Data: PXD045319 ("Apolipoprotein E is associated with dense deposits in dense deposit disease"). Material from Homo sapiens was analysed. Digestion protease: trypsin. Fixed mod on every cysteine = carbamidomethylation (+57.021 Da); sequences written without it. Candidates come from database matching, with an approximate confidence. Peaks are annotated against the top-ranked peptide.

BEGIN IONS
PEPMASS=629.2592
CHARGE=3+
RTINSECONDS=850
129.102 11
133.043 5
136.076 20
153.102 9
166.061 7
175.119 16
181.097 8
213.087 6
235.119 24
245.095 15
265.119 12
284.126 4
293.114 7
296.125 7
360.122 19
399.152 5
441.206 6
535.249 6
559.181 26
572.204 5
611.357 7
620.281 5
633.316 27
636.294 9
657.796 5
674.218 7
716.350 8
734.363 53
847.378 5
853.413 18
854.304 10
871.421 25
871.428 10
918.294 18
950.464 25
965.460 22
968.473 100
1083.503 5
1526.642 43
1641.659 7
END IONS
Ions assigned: 175.119 [y1+], 633.316 [y5+], 734.363 [y6+], 871.421 [y7+], 968.473 [y8+], 1083.503 [y9+], 657.796 [y11++], 1526.642 [y13+], 1641.659 [y14+], 245.095 [b2+], 360.122 [b3+], 572.204 [b5+], 918.294 [b8+], 716.350 [y6-H2O+], 853.413 [y7-H2O+], 950.464 [y8-H2O+], 181.097 [b2-CH4SO+], 296.125 [b3-CH4SO+], 854.304 [b8-CH4SO+], 213.087 [int DP], 235.119 [int PH], 284.126 [int PDA], 399.152 [int DPDA], 559.181 [int PDACD], 133.043 [immonium C(cam)]
Peptide call: PM(+15.99)DPDACDPHTGQCLR (favoured, 65%); else P(+15.99)MDPDACDPHTGQCLR (outside chance, 35%)
Source protein: Laminin subunit beta-2 (LAMB2, P55268); Species: Homo sapiens; Measured neutral mass: 1884.756 Da